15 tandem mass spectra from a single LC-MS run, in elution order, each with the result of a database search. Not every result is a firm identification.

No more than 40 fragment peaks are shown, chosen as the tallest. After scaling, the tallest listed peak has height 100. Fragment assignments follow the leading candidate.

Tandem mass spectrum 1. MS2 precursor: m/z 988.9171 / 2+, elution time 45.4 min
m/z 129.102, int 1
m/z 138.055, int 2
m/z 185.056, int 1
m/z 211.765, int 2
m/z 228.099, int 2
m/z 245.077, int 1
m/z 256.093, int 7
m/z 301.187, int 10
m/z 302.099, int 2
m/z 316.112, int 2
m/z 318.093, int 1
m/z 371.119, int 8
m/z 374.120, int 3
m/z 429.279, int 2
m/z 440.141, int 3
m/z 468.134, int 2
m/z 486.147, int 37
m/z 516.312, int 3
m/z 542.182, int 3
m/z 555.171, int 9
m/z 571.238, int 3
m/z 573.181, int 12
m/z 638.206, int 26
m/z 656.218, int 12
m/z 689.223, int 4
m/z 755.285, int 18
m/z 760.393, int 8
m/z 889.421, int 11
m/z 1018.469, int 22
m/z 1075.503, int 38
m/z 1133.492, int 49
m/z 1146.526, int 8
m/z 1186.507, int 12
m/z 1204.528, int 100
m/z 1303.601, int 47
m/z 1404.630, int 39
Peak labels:
y3 +PGK: 301.187
y4 +K: 429.279
y5 +S: 516.312
y7 +DE: 760.393
y8 +E: 889.421
y9 +E: 1018.469
y10 +D: 1133.492
y11 +A: 1204.528
y12 +V: 1303.601
y13 +T: 1404.630
b2 +SN(-17.03): 185.056
b3 +A: 256.093
b4 +D: 371.119
b5 +D: 486.147
b6 +S: 573.181
y1-H2O: 129.102
y11-H2O: 1186.507
b5-H2O: 468.134
b6-H2O: 555.171
b7-H2O: 656.218
b8-H2O: 755.285
a3: 228.099
int DE: 245.077
int ADD: 302.099
int ADE: 316.112
int DDS: 318.093
int DEE: 374.120
Match: SN(-17.03)ADDSTVADEEDESKPGK 0.70
Precursor neutral mass: 1975.820 Da

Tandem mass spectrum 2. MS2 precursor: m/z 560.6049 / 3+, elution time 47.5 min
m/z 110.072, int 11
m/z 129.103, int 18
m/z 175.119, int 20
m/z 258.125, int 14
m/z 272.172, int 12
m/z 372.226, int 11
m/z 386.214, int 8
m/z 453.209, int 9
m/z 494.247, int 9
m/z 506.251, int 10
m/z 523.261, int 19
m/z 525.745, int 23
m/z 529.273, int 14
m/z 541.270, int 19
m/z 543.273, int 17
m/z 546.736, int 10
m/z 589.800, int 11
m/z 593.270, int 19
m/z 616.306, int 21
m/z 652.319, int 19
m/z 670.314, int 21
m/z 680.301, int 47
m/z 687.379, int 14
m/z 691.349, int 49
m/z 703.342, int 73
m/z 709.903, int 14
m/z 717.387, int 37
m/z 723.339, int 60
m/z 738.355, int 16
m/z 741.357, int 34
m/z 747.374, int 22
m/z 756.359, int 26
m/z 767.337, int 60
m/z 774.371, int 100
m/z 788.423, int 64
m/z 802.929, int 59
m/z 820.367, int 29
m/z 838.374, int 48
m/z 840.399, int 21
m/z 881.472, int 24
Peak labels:
y1 +R: 175.119
y2 +P: 272.172
y5 +SSM(+15.99): 593.270
y6 +S: 680.301
y7 +S: 767.337
y8 +A: 838.374
b6: 541.270
b7 +E: 670.314
b8 +A: 741.357
y5-CH4SO: 529.273
y6-CH4SO: 616.306
y7-CH4SO: 703.342
y8-CH4SO: 774.371
y8-H2O: 820.367
b5-NH3: 453.209
b6-H2O: 523.261
b8-H2O: 723.339
Match: QAAAQAEAVASSSSM(+15.99)PR isolated at M+2 0.99
Chemical formula: C66H112N22O27S | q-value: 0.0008 | Precursor neutral mass: 1678.793 Da (M+2 peak)

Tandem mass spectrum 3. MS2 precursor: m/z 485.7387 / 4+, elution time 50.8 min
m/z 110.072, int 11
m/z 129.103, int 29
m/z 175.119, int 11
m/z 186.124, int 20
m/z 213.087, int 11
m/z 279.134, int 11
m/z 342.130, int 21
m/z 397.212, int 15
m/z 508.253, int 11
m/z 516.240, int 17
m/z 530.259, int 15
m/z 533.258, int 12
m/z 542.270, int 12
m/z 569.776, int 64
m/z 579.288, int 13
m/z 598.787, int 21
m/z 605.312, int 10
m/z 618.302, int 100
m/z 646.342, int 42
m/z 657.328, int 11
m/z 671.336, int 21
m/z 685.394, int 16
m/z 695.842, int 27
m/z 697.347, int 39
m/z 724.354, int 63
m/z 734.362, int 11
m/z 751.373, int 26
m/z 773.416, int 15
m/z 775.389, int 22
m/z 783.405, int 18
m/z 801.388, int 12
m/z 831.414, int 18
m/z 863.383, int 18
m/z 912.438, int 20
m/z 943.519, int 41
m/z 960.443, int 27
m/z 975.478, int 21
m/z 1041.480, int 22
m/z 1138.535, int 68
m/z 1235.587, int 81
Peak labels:
y4: 533.258
y5 +L: 646.342
y6 +H: 783.405
y7 +E: 912.438
y8 +E: 1041.480
y9 +P: 1138.535
y9(2+): 569.776
y10 +P: 1235.587
y10(2+): 618.302
y1-H2O: 129.103
y4-NH3: 516.240
int PD: 213.087
int PDE: 342.130
int EHLQ: 508.253
immonium H: 110.072
Match: TPDEMKPPEEHLQEEK isolated at M+3 0.90
Chemical formula: C82H129N21O31S | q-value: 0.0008 | Precursor neutral mass: 1938.926 Da (M+3 peak)

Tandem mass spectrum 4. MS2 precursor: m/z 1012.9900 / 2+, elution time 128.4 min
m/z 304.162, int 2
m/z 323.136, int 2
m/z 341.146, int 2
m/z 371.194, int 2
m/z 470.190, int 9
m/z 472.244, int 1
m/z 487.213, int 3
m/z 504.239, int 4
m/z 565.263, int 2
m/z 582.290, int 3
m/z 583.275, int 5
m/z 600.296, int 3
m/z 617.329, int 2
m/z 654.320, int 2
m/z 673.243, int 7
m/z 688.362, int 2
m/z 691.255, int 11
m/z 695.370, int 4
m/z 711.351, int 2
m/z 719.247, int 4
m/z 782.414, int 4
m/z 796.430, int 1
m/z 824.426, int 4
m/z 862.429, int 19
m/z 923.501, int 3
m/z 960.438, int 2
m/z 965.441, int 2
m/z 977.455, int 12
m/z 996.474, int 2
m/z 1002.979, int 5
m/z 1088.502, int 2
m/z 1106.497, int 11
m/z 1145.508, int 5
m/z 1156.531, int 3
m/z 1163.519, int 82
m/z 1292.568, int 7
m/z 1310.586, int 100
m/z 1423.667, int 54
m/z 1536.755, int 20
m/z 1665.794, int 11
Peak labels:
y2 +ER: 304.162
y4 +AE: 504.239
y5 +I: 617.329
y6 +A: 688.362
y8 +SS: 862.429
y9 +D: 977.455
y10 +E: 1106.497
y11 +G: 1163.519
y12 +F: 1310.586
y13 +L: 1423.667
y14 +L: 1536.755
y15 +E: 1665.794
b4: 487.213
b5 +L: 600.296
y9-NH3: 960.438
y11-H2O: 1145.508
y12-H2O: 1292.568
b3-NH3: 341.146
b4-NH3: 470.190
b5-H2O: 582.290
b5-NH3: 583.275
b6-H2O: 695.370
parent-H2O(2+): 1002.979
int QEL: 371.194
int TQEL: 472.244
Match: QTQELLFGEDSSAIAEER isolated at M+2 0.99
Chemical formula: C85H135N23O34 | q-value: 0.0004 | Precursor neutral mass: 2023.965 Da (M+2 peak)

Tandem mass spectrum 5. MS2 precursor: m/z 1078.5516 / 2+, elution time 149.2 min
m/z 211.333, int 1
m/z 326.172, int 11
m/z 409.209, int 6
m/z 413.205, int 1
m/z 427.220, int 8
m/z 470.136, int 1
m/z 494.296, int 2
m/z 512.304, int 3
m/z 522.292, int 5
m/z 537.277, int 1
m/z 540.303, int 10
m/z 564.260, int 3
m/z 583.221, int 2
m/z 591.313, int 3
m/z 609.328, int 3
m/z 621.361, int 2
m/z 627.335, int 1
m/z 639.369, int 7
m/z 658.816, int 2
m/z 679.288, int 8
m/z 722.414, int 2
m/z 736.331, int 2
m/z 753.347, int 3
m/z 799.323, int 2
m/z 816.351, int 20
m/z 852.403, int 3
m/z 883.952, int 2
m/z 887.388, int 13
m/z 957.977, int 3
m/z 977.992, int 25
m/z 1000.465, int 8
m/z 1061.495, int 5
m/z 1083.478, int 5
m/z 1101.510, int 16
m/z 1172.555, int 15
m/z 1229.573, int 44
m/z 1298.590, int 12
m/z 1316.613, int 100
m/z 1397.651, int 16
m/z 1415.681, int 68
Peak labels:
y5: 564.260
y6 +D: 679.288
y7 +H: 816.351
y8 +A: 887.388
y9 +L: 1000.465
y10 +T: 1101.510
y11 +A: 1172.555
y12 +G: 1229.573
y13 +S: 1316.613
y13(2+): 658.816
y14 +V: 1415.681
y19(2+): 977.992
b6: 627.335
y7-NH3: 799.323
y13-H2O: 1298.590
y14-H2O: 1397.651
b6-H2O: 609.328
b7-H2O: 722.414
int PLD: 326.172
int PLDT: 427.220
int PLDTL: 540.303
int PLDTLV: 639.369
Match: TVPLDTLVSGATLAHDSENSK isolated at M+1 0.98
Chemical formula: C91H151N25O35 | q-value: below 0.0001 | Precursor neutral mass: 2155.089 Da (M+1 peak)

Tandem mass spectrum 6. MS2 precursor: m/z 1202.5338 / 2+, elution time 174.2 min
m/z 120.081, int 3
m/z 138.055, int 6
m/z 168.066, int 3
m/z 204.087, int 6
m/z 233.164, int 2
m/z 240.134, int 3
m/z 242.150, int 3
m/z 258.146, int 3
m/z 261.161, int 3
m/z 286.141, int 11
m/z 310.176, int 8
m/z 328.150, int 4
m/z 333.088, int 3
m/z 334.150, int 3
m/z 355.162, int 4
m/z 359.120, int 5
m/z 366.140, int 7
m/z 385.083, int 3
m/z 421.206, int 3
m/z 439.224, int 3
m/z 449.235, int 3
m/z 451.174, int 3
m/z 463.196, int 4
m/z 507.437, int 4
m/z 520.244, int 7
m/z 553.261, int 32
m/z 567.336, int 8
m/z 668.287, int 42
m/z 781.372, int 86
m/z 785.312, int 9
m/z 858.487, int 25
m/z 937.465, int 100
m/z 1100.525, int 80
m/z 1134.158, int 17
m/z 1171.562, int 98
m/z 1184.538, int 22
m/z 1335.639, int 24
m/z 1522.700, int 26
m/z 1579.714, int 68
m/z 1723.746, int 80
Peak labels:
y2 +YK: 310.176
y3 +E: 439.224
y4 +N: 553.261
y5 +D: 668.287
y6 +L: 781.372
y8 +GV: 937.465
y9 +Y: 1100.525
y10 +A: 1171.562
y13 +STY: 1522.700
y14 +G: 1579.714
b3 +GDL: 286.141
b5 +FS: 520.244
y3-H2O: 421.206
a3: 258.146
int LF-CO: 233.164
int LF: 261.161
int DNE: 359.120
immonium F: 120.081
Match: GDLFSC(+57.02)GSGSTYAYGVLDNEYK isolated at M+1 0.99
Chemical formula: C105H151N25O38S | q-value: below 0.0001 | Precursor neutral mass: 2403.053 Da (M+1 peak)

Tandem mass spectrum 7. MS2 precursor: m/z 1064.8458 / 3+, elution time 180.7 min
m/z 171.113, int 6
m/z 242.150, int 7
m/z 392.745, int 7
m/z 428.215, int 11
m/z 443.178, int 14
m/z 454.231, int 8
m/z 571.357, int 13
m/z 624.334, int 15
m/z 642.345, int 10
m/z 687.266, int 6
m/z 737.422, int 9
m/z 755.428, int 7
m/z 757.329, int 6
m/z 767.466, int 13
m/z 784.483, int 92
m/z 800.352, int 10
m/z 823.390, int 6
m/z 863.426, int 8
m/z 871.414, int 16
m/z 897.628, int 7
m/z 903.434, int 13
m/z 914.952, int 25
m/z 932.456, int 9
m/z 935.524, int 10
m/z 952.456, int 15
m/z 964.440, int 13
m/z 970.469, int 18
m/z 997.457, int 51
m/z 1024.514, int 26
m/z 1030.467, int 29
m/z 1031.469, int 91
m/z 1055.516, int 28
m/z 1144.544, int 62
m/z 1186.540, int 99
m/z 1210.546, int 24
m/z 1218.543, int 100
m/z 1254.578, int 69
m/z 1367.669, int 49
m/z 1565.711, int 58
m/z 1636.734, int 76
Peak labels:
y8: 1031.469
y9 +L: 1144.544
y12 +EYE: 1565.711
y13 +A: 1636.734
y16(2+) +PM(+15.99)I: 997.457
y20(2+): 1218.543
b2 +AV: 171.113
b3 +A: 242.150
b5 +AD: 428.215
b7 +LT: 642.345
b8 +L: 755.428
y20-CH4SO(2+): 1186.540
b7-H2O: 624.334
b8-H2O: 737.422
b10-H2O: 935.524
int PTDE: 443.178
int PTDEPM(+15.99): 687.266
Match: AVAADLTLPTDEPM(+15.99)IAEYELPREEEDEK isolated at M+2 0.90
Chemical formula: C137H216N32O53S | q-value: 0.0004 | Precursor neutral mass: 3191.516 Da (M+2 peak)

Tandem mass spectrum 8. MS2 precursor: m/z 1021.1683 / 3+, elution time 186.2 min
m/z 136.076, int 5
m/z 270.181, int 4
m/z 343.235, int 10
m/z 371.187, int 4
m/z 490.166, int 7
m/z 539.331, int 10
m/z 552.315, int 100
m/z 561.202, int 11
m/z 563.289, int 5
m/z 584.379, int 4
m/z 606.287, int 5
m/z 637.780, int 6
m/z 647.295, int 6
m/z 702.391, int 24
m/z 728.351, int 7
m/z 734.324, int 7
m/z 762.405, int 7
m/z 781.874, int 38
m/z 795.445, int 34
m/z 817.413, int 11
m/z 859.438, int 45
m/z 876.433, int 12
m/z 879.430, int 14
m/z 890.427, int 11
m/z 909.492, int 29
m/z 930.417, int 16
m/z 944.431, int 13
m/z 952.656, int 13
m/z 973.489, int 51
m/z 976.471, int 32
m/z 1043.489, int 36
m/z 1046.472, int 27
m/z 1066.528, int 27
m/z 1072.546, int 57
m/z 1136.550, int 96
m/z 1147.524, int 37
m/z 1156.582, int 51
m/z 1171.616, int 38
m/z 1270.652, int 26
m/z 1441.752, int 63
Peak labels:
y6: 762.405
y7 +P: 859.438
y8 +N: 973.489
y9 +Y: 1136.550
b10: 930.417
b11 +L: 1043.489
b12 +L: 1156.582
b15(2+) +YNE: 781.874
y7-CH4SO: 795.445
y8-CH4SO: 909.492
y9-CH4SO: 1072.546
y10-CH4SO: 1171.616
immonium Y: 136.076
Match: KDEAAGTDAALLYNEYVVYNPNQVVM(+15.99)R isolated at M+2 0.90
Chemical formula: C134H207N35O45S | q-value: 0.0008 | Precursor neutral mass: 3060.483 Da (M+2 peak)

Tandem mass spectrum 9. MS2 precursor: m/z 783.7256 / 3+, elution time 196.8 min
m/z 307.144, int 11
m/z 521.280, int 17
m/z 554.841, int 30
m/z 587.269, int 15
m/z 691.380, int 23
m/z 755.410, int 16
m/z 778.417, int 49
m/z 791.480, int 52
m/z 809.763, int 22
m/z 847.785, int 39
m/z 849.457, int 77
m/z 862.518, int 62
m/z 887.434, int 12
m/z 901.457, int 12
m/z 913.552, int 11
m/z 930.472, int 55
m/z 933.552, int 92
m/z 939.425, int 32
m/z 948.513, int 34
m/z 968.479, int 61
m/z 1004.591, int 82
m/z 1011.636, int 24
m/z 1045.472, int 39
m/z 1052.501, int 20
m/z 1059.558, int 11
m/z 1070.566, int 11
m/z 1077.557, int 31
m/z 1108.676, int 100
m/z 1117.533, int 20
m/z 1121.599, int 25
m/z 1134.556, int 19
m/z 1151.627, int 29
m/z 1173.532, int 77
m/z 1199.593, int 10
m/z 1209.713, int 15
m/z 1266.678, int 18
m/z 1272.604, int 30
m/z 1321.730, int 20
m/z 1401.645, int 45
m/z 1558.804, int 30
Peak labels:
y2 +C(+57.02)K: 307.144
y4 +TL: 521.280
y6 +GL: 691.380
y7 +S: 778.417
y8 +A: 849.457
y9 +V: 948.513
y10 +E: 1077.557
b8: 1045.472
b9 +Q: 1173.532
b9(2+): 587.269
b10 +V: 1272.604
b11 +E: 1401.645
y10-H2O: 1059.558
Match: AYW(+31.99)QVHLDQVEVASGLTLC(+57.02)K 0.35
Precursor neutral mass: 2348.155 Da

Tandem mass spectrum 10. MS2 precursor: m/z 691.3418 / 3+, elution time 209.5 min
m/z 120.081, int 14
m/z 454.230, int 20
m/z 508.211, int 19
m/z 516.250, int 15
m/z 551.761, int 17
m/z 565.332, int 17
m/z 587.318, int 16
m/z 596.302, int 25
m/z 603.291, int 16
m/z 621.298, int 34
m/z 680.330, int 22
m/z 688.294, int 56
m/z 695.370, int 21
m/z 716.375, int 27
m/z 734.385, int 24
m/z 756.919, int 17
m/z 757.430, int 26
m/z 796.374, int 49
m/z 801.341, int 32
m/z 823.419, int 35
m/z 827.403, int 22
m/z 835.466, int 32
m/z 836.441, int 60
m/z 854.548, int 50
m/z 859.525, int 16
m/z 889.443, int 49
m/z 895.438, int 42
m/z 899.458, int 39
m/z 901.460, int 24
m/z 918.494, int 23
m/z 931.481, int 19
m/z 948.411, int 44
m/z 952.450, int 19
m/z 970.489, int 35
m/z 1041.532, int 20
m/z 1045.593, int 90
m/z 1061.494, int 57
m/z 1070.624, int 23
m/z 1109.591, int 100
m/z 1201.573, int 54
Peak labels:
y4: 454.230
y6 +AA: 596.302
y7 +V: 695.370
y8 +Q: 823.419
y9 +F: 970.489
y10 +A: 1041.532
y11 +C(+57.02): 1201.573
b4: 508.211
b5 +L: 621.298
b6 +I: 734.385
b8(2+) +HC(+57.02): 516.250
b9(2+) +A: 551.761
b5-H2O: 603.291
b6-H2O: 716.375
immonium F: 120.081
Match: (+27.99)-LHNDLIHC(+57.02)AFQVAAYGSK 0.85
Chemical formula: C92H138N26O27S | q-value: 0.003 | Precursor neutral mass: 2071.004 Da

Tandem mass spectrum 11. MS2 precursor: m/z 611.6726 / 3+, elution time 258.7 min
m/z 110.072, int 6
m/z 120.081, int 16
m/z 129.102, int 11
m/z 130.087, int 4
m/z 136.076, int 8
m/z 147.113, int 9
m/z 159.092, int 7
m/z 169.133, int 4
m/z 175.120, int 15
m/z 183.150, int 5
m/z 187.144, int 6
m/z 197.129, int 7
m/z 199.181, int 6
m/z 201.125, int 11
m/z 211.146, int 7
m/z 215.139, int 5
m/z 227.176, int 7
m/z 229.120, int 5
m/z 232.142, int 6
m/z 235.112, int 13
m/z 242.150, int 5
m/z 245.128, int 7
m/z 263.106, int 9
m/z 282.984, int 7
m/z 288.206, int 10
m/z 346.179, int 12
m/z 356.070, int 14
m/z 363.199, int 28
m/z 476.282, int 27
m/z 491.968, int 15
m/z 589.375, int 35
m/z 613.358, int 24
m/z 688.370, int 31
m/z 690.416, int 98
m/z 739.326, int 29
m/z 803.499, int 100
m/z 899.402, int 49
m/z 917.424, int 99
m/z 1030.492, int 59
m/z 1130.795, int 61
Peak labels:
y1 +R: 175.120
y3 +TS: 363.199
y4 +L: 476.282
y5 +L: 589.375
y6 +T: 690.416
y7 +L: 803.499
b9: 917.424
b10 +I: 1030.492
y2-NH3: 245.128
y3-NH3: 346.179
b9-H2O: 899.402
int LT-CO: 187.144
int LT-H2O: 197.129
int IL-CO: 199.181
int SI: 201.125
int LT: 215.139
int IL: 227.176
Match: KGLGTDEESILTLLTSR 0.90
Chemical formula: C78H137N21O29 | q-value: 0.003 | Precursor neutral mass: 1831.996 Da

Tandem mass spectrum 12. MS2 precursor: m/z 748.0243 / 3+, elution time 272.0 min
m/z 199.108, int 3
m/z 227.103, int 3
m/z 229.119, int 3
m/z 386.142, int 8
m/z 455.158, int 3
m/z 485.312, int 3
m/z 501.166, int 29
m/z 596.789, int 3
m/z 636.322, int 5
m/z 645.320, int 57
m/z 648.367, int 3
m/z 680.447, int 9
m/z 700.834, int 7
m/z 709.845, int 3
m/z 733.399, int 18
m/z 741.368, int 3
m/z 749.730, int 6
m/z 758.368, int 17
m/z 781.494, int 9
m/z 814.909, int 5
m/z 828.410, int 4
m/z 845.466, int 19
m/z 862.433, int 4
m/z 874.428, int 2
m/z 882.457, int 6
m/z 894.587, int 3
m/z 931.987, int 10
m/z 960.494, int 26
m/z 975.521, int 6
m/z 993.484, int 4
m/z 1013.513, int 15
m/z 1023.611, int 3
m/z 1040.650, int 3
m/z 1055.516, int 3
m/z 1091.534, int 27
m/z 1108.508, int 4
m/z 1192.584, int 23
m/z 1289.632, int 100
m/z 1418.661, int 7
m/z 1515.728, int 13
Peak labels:
y6: 845.466
y7 +D: 960.494
y8 +M: 1091.534
y9 +T: 1192.584
y9(2+): 596.789
y10 +P: 1289.632
y10(2+): 645.320
y11 +E: 1418.661
y11(2+): 709.845
y12 +P: 1515.728
y12(2+): 758.368
y13(2+) +L: 814.909
b3 +C(+39.99)EL: 386.142
b4 +D: 501.166
y10-H2O(2+): 636.322
y11-H2O(2+): 700.834
int PT: 199.108
int PE: 227.103
int LD: 229.119
Match: C(+39.99)ELDLLPEPTMDLNEWKR 0.70
Precursor neutral mass: 2241.051 Da

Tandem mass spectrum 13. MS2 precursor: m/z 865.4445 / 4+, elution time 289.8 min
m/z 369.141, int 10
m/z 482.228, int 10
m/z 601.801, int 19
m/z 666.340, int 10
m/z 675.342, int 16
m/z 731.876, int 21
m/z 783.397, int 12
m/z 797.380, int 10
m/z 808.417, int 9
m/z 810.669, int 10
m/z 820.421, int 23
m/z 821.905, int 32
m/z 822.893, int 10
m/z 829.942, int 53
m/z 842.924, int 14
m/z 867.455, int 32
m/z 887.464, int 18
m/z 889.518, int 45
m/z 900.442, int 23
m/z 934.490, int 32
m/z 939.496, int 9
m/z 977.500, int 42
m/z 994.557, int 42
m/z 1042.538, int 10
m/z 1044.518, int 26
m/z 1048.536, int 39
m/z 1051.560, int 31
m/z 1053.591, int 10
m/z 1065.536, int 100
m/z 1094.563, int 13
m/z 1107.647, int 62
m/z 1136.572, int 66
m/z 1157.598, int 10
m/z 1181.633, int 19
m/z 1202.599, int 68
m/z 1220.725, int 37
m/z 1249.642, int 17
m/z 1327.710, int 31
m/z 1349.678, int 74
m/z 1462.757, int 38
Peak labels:
y8: 1065.536
y9 +H: 1202.599
y9(2+): 601.801
y10 +F: 1349.678
y10(2+): 675.342
y11 +L: 1462.757
y11(2+): 731.876
y13(2+) +PV: 829.942
y14(2+) +D: 887.464
b16(2+): 842.924
b17(2+) +D: 900.442
y10-H2O(2+): 666.340
Match: VGPM(+15.99)QNIAIRPADAAYDPVLFHSDFWLLER isolated at M+1 0.55
Precursor neutral mass: 3457.749 Da (M+1 peak)

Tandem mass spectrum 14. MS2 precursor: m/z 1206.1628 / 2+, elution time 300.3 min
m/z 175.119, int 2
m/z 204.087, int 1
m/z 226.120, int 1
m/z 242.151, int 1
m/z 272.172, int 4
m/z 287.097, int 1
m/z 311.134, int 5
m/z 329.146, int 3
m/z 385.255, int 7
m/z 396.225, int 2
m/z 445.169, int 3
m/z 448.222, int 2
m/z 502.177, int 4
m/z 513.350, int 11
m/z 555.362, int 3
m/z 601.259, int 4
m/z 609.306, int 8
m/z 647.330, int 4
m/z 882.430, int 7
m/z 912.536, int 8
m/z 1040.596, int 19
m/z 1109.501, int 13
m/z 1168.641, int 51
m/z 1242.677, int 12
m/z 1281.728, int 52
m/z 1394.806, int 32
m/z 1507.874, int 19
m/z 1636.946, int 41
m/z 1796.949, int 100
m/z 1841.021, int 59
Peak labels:
y1 +R: 175.119
y2 +P: 272.172
y3 +L: 385.255
y5 +AV: 555.362
y8 +QTQ: 912.536
y9 +Q: 1040.596
y10 +Q: 1168.641
y11 +L: 1281.728
y12 +L: 1394.806
y13 +L: 1507.874
y14 +E: 1636.946
y16 +GF: 1841.021
b3 +EAQ: 329.146
b11: 1242.677
b3-H2O: 311.134
b6-H2O: 609.306
int QL: 242.151
Match: EAQLQGFELLLQQQTQAVLPR isolated at M+1 0.99
Chemical formula: C107H176N30O33 | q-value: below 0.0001 | Precursor neutral mass: 2410.311 Da (M+1 peak)

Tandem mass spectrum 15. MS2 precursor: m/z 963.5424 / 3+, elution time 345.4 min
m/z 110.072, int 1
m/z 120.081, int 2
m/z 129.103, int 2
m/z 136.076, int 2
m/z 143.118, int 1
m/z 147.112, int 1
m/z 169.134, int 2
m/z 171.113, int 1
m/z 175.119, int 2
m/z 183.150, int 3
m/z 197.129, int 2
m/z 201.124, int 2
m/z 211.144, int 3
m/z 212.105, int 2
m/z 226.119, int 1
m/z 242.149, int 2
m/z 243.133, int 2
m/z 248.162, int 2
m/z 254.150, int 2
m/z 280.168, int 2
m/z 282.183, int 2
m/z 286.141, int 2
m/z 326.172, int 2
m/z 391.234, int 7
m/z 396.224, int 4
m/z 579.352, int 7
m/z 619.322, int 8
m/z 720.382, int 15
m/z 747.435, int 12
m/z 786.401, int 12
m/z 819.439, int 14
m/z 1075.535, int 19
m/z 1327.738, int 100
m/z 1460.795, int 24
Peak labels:
y1 +K: 147.112
y3 +PF: 391.234
y5 +PM: 619.322
y6 +T: 720.382
y7 +V: 819.439
y12: 1327.738
b2 +AV: 171.113
b3 +D: 286.141
y1-H2O: 129.103
a2: 143.118
int VP-CO: 169.134
int LP-CO: 183.150
int VP: 197.129
int SL: 201.124
int LP: 211.144
int QL: 242.149
int LPA: 282.183
int PVAQ: 396.224
int PLSPIA: 579.352
immonium F: 120.081
Match: AVDSAASLPAPLSPIAVPVAQLVTPMPFK isolated at M+1 0.90
Chemical formula: C134H219N31O37S | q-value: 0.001 | Precursor neutral mass: 2887.605 Da (M+1 peak)

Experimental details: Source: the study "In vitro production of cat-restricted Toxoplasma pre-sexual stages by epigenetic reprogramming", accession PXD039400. Species listed for the study: Homo sapiens and Toxoplasma gondii RH. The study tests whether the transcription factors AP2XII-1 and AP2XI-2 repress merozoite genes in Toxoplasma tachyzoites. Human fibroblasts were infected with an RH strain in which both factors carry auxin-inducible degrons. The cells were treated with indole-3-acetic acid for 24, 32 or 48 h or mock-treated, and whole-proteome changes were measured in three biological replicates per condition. Conditions of this sample: strain: RH AP2XII-1 mAID / AP2XI-2 mAID; material: infected human foreskin fibroblast cells; genotype: AP2XII-1 and AP2XI-2 conditional double knockdown (auxin-inducible degron); treatment: indole-3-acetic acid (AP2 depletion); time: 48 h; medium: DMEM with 10% fetal bovine serum. enzyme=trypsin. Spectra from Q Exactive HF.